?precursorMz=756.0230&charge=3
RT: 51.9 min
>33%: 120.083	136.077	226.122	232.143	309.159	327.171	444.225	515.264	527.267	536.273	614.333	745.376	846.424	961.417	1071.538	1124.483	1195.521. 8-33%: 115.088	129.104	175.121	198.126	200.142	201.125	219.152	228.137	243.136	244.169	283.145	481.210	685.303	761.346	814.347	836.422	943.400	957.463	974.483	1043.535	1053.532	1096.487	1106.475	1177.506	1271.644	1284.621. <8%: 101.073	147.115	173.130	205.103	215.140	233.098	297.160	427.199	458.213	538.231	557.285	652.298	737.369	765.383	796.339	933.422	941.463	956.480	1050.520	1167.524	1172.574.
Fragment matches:
mz,ion
101.073,Q immonium
120.083,F immonium
136.077,Y immonium
175.121,y1
198.126,PQ-CO internal
201.125,a2
205.103,TM-CO internal
226.122,PQ internal
232.143,y2
233.098,TM internal
297.160,APQ internal
309.159,PQT-H2O internal
327.171,PQT internal
427.199,y4-NH3
444.225,y4
458.213,PQTM internal
481.210,b4
515.264,y5
527.267,y10-H2O^2
536.273,y10^2
538.231,b5
557.285,PQTMV internal
614.333,y6
685.303,b6
745.376,y7
761.346,b13^2
796.339,b7-H2O
814.347,b7
846.424,y8
933.422,a8
943.400,b8-H2O
956.480,y9-H2O
957.463,y9-NH3
961.417,b8
974.483,y9
1053.532,y10-H2O
1071.538,y10
1096.487,a9
1106.475,b9-H2O
1124.483,b9
1167.524,a10
1177.506,b10-H2O
1195.521,b10
Proposed sequence: EVDHGFEFYAPQTMVAPDGR
Assignment confidence: almost certain, 99%
Also possible: n/a
Calculated mass: 2265.0161 Da; Bond coverage: 15 of 19; Measured neutral mass: 2265.047 Da; Order not fixed by the main ion series: E1-H4, P17-D18

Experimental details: The sample: material: bacterial cells; medium: meat simulation medium; time: exponential growth phase. The protease used was trypsin. Precursors were fragmented using HCD; instrument: Q Exactive HF-X.